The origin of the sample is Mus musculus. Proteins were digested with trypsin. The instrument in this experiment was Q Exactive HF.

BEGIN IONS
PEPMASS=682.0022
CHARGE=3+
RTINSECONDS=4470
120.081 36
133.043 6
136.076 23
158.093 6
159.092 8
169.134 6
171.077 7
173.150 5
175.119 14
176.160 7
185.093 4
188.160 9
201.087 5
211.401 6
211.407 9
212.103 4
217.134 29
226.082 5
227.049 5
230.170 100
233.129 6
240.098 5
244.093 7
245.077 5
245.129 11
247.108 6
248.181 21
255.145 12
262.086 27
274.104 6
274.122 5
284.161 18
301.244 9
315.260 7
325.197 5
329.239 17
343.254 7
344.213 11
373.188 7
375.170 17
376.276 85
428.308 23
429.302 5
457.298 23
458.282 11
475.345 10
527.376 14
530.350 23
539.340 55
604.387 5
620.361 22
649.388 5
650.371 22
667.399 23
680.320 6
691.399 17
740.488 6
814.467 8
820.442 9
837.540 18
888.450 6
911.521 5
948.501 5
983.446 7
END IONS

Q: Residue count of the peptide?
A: Number of residues: 15.

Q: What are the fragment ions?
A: 376.276 = y1 +K(tmt); 539.340 = y2 +Y; 667.399 = y3 +Q; 814.467 = y4 +F; 911.521 = y5 +P; 262.086 = b2 +TC(cam); 375.170 = b3 +L; 649.388 = y3-H2O; 650.371 = y3-NH3; 274.104 = int TGD; 373.188 = int PFQ; 120.081 = immonium F; 133.043 = immonium C(cam); 136.076 = immonium Y; 230.170 = cleaved tag

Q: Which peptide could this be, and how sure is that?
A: TC(cam)LLNETGDEPFQYK(tmt)
Certainty: firm